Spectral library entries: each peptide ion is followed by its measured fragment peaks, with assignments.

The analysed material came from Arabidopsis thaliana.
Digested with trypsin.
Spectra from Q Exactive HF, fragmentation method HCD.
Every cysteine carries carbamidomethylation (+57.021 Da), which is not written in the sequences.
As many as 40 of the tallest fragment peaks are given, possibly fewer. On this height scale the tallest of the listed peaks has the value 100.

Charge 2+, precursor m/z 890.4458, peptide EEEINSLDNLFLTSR
102.055/24% (a_1) | 120.081/24% (imm. F) | 136.076/16% | 147.113/12% | 173.128/8% (SL-CO internal) | 175.119/26% (y_1) | 201.124/21% (SL internal) | 213.087/12% | 215.139/8% (LT internal) | 229.119/17% (LD internal)
231.098/17% (a_2) | 241.082/56% (b_2-H2O) | 259.092/42% (b_2) | 262.152/33% (y_2) | 301.957/32% | 312.155/13% | 342.131/14% | 363.199/58% (y_3) | 370.125/59% (b_3-H2O) | 388.134/91% (b_3)
455.214/21% | 476.283/50% (y_4) | 483.212/16% (b_4-H2O) | 501.220/14% (b_4) | 623.351/59% (y_5) | 736.434/15% (y_6) | 850.481/26% (y_7) | 908.469/14% | 965.509/69% (y_8) | 1001.979/15%
1020.551/16% | 1021.553/20% | 1078.590/40% (y_9) | 1137.555/13% | 1165.622/48% (y_10) | 1177.644/20% | 1261.666/11% (y_11-H2O) | 1262.629/15% (y_11-NH3) | 1279.669/100% (y_11) | 1392.752/18% (y_12)
Match probability: 0.99

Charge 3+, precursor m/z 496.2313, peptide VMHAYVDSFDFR
103.055/3% | 110.072/10% (imm. H) | 117.066/3% | 120.081/100% (imm. F) | 120.091/4% | 136.076/12% (imm. Y) | 171.113/8% | 175.120/9% (y_1) | 199.108/3% | 207.113/12% (AY-CO internal)
209.103/8% (HA internal) | 209.652/11% | 209.676/7% | 235.108/5% (AY internal) | 263.102/3% (FD internal) | 274.118/4% | 287.643/9% | 302.106/4% | 305.163/3% (y_2-NH3) | 322.188/73% (y_2)
322.231/3% | 368.176/8% (b_3) | 372.165/3% (HAY internal) | 373.211/9% | 437.214/43% (y_3) | 439.213/16% (b_4) | 559.312/28% | 574.284/11% (a_5) | 584.283/15% (y_4) | 602.272/26% (b_5)
643.367/9% | 671.314/23% (y_5) | 701.352/5% (b_6) | 756.452/9% | 768.336/3% (y_6-H2O) | 786.343/15% (y_6) | 816.371/3% (b_7) | 919.509/9% | 1020.558/8% | 1021.579/4%
Match probability: 0.99

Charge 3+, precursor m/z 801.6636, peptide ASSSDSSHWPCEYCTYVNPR
131.082/30% (a_2) | 133.043/12% (imm. C(cam)) | 136.076/63% (imm. Y) | 147.113/13% | 159.077/30% (b_2) | 197.128/14% | 208.906/24% | 215.140/35% | 225.124/15% | 228.098/21% (b_3-H2O)
243.134/12% | 272.171/37% (y_2) | 339.168/14% | 340.150/37% | 358.162/35% | 386.215/41% (y_3) | 425.239/13% | 453.236/12% | 485.284/48% (y_4) | 648.347/57% (y_5)
666.255/12% (b_12++) | 729.809/13% (y_11++) | 749.396/100% (y_6) | 787.305/15% | 879.406/15% | 909.428/81% (y_7) | 945.367/24% (b_9) | 965.441/21% | 966.440/33% | 967.438/54%
1035.923/14% (y_16++) | 1072.484/30% (y_8) | 1079.443/15% (y_17++) | 1122.949/17% (y_18++) | 1129.513/29% | 1130.502/45% | 1132.507/28% | 1331.500/23% (b_12) | 1358.622/23% | 1458.625/37% (y_11)
Match probability: 0.99

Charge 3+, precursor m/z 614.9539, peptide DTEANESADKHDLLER
102.055/33% (imm. E) | 110.071/20% (imm. H) | 129.102/24% | 136.075/21% | 144.066/55% | 147.113/7% | 171.077/9% | 175.119/44% (y_1) | 181.097/9% | 189.069/6%
189.087/100% (a_2) | 199.071/63% (b_2-H2O) | 203.102/7% (TE-CO internal) | 210.025/54% | 213.088/7% (TE-H2O internal) | 217.082/62% (b_2) | 231.097/16% (TE internal) | 241.081/7% | 244.093/8% (NE internal) | 259.090/6%
297.119/6% | 300.120/6% | 301.952/37% | 328.113/66% (b_3-H2O) | 346.125/24% (b_3) | 530.330/23% (y_4) | 580.266/7% | 592.304/26% (y_10++) | 645.359/27% (y_5) | 656.828/9% (y_11++)
713.847/45% (y_12++) | 714.861/14% | 749.369/61% (y_13++) | 782.419/34% (y_6) | 804.888/6% (y_14-H2O++) | 805.378/17% (y_14-NH3++) | 813.892/40% (y_14++) | 904.422/7% | 910.513/19% (y_7) | 1183.612/6% (y_10)
Match probability: 0.99

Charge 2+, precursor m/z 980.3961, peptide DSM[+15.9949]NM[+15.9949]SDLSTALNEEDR
110.072/29% | 129.102/16% | 172.297/14% | 175.119/70% (y_1) | 179.710/15% | 209.694/42% | 209.723/100% | 209.741/52% | 258.145/13% | 290.143/29% (y_2)
301.957/66% | 313.114/14% | 344.732/14% | 419.195/24% (y_3) | 457.206/20% | 484.921/14% | 522.268/24% | 548.233/19% (y_4) | 611.177/22% (b_5) | 615.949/14%
662.275/79% (y_5) | 775.357/25% (y_6) | 846.401/22% (y_7) | 909.451/19% | 916.611/17% | 947.446/68% (y_8) | 1034.467/69% (y_9) | 1035.494/27% | 1147.552/19% (y_10) | 1255.576/16%
1262.594/21% (y_11) | 1349.645/19%
Match probability: 0.99